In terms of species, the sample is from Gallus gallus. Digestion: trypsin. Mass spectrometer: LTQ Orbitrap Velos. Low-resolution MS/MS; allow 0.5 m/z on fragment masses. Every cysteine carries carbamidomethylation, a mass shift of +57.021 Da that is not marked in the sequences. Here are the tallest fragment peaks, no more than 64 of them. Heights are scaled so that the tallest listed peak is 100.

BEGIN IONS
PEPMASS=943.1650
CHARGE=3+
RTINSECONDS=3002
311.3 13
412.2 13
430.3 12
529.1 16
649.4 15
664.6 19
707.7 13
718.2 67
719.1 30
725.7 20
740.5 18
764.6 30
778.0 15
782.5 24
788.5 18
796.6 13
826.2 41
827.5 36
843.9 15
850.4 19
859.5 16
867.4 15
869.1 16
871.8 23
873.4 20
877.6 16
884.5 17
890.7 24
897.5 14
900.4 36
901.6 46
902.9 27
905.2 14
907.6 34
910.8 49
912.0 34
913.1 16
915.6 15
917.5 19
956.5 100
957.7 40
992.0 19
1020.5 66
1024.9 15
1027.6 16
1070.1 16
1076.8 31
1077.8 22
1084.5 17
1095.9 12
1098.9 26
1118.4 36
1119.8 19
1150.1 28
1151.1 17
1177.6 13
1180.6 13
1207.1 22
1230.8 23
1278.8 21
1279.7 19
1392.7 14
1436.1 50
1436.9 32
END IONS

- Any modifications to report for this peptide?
  Yes, record oxidation on M6.

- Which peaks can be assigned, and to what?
  859.5,y9
956.5,y10
1180.6,y12
782.5,y16++
826.2,y17++
992.0,y20++
1020.5,y21++
1076.8,y22++
1150.1,y23++
529.1,b5
917.5,b9
1177.6,b11
1392.7,b13
1278.8,b26++
311.3,b3-H2O
412.2,b4-H2O
900.4,b9-NH3
430.3,b4 or y9++
718.2,y15++ or y22+++
957.7,y10 13C

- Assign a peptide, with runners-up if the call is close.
  AKETVM[Oxidation]LGAFISKPSASHPSGSGTVVPR [firm]

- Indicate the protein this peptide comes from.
  Long intergenic non-protein coding RNA 954 (LINC00954, A0A8V0XAA5), residues 701 to 728.

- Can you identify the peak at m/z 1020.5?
  At m/z 1020.5 the ion is y21++, which denotes the last 21 residues (GAFISKPSASHPSGSGTVVPR), charge 2+.

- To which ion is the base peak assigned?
  That peak, m/z 956.5, is y10: the last 10 residues (PSGSGTVVPR), charge 1+.